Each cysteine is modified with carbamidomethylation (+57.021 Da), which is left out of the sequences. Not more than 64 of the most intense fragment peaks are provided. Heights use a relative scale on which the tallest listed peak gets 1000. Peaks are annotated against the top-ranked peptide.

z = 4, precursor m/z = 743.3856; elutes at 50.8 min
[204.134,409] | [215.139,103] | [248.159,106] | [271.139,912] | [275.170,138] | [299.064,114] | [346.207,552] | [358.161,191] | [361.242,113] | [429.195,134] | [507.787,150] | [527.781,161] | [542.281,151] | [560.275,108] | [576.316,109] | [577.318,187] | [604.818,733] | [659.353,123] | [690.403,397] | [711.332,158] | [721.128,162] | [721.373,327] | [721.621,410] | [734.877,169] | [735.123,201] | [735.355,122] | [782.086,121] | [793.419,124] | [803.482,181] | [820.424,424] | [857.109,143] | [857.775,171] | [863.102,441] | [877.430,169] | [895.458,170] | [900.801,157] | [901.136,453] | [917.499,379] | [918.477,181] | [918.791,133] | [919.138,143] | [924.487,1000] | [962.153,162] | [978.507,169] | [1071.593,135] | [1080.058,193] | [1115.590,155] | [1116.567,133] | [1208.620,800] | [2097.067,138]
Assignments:
- y26^3, 924.487
- b3, 271.139
- y12, 1208.620
- y12^2, 604.818
- y4, 346.207
- y25^3 iso1, 901.136
- y24^3, 863.102
- y2, 204.134
- y9, 917.499
- y20^2, 1080.058
- int LED, 358.161
- y10^2, 527.781
- y25^3, 900.801
- y21^2, 1115.590
- y3, 275.170
- int ALED, 429.195
Best candidate: AQALEDLAGFKELFQTPGHTEELVAAGK [fairly confident]
PTMs: none
Chemical formula: C133H208N34O43
Error: -0.1 ppm
Matched intensity: 54%
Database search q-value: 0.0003
Measured neutral mass: 2969.513 Da
Order not fixed by the main ion series: A1-Q2, E5-L7, G9-T16, P17-G18, T20-V24, G27-K28

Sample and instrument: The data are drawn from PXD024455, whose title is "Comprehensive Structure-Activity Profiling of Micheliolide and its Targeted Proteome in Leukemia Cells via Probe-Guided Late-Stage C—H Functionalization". Derived from Homo sapiens. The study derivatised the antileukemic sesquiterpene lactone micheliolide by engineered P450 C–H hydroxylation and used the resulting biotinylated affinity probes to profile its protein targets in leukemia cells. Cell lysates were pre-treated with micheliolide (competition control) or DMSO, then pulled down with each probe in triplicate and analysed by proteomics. Recorded for this sample: strain: M9-ENL1; material: cell lysate; extract: neutravidin pull-down with biotinylated micheliolide probe. Peptides were generated by digestion with trypsin. How were the spectra acquired? On Q Exactive Plus, using HCD.